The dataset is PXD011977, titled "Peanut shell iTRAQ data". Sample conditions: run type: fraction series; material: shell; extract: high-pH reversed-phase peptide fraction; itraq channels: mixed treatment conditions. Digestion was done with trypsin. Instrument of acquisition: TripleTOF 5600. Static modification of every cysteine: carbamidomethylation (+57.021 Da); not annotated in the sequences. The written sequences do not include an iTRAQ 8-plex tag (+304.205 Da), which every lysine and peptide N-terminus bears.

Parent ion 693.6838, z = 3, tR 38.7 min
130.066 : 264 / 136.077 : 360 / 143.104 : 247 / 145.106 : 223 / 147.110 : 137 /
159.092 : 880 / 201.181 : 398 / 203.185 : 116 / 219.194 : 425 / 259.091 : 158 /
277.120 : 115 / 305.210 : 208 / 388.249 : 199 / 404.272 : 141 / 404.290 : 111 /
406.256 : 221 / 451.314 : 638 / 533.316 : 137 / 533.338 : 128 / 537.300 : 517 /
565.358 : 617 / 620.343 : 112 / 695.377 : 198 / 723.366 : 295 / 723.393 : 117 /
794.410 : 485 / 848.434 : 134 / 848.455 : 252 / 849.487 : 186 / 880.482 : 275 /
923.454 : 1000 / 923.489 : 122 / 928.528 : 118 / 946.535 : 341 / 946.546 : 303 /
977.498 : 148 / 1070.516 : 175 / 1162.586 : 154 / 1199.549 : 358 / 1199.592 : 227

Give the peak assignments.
{"y1 +K": 451.314, "y2 +N": 565.358, "y4 +WE": 880.482, "b1 +T": 406.256, "b2 +M": 537.300, "b3 +W": 723.393, "b4 +A": 794.410, "b5 +E": 923.454, "b6 +F": 1070.516, "b7 +E": 1199.592, "a3": 695.377, "immonium W": 159.092, "cleaved tag": 305.210}

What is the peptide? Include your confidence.
1. TMWAEFEWENK (prob. 0.99)

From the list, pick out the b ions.
b1, b2, b3, b4, b5, b6 and b7.